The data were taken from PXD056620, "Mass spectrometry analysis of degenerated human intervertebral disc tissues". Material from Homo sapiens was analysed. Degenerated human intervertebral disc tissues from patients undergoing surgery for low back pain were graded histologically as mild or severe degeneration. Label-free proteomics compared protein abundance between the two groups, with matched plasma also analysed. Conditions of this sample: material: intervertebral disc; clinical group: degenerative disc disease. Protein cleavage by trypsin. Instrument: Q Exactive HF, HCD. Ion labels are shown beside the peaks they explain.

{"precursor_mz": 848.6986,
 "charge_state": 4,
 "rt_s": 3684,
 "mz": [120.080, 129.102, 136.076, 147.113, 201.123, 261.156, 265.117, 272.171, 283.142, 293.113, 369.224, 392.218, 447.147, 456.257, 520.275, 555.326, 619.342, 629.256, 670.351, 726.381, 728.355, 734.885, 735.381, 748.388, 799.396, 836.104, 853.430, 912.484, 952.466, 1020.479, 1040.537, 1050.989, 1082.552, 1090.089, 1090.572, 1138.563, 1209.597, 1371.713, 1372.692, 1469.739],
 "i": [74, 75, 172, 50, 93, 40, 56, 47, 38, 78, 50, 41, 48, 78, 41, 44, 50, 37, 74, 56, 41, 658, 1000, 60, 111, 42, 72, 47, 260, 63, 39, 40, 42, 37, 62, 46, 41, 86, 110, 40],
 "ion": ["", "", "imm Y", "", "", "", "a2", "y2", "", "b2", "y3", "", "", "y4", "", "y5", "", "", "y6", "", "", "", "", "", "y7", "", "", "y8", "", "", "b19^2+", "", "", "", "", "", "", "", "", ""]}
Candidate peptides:
1. YEVSVYALKDTLTSRPAQGVVTTLEN(deam)VSPPR: fairly high, 90%
Modified residues: deamidation on N26; Error: -0.5 ppm; Share of listed intensity explained: 19%; Bond coverage: 9 of 30; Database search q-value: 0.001; Protein: Fibronectin (FN1, P02751); Position in protein: 1879-1909; Observed mass: 3390.765 Da; Order not shown by the fragments: Y1-E2, V3-G19, V20-T23, P30-R31